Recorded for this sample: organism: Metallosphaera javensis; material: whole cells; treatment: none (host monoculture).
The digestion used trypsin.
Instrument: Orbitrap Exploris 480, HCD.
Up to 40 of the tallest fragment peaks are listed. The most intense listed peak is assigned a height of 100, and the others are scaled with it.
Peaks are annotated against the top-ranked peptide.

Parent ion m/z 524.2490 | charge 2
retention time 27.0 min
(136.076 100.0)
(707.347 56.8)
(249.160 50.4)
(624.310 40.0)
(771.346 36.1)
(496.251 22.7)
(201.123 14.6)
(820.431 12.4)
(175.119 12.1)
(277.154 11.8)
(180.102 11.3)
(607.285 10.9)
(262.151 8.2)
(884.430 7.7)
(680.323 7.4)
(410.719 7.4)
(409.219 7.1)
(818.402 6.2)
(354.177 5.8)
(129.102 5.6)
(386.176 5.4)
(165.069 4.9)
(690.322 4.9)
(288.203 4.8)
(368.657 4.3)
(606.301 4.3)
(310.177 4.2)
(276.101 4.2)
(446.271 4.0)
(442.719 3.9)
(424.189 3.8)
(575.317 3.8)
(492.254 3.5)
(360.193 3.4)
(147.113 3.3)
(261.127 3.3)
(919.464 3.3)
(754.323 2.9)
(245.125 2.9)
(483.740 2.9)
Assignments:
136.076,Imm-Y
175.119,y1
245.125,y2-NH3
249.160,a2
261.127,internal-LM[Oxidation]
262.151,y2
276.101,internal-M[Oxidation]Q
277.154,b2
354.177,y6-CH4SO++
360.193,b3-CH4SO
386.176,y6++
409.219,y3
410.719,y7-CH4SO++
424.189,b3
442.719,y7++
492.254,parent-CH4SO++
496.251,y4
606.301,y5-H2O
607.285,y5-NH3
624.310,y5
707.347,y6-CH4SO
754.323,y6-NH3
771.346,y6
820.431,y7-CH4SO
884.430,y7
Peptide call: YLM[Oxidation]QSFSR, probability 99%
Molecular formula: C46H70N12O14S; Matched intensity: 83%; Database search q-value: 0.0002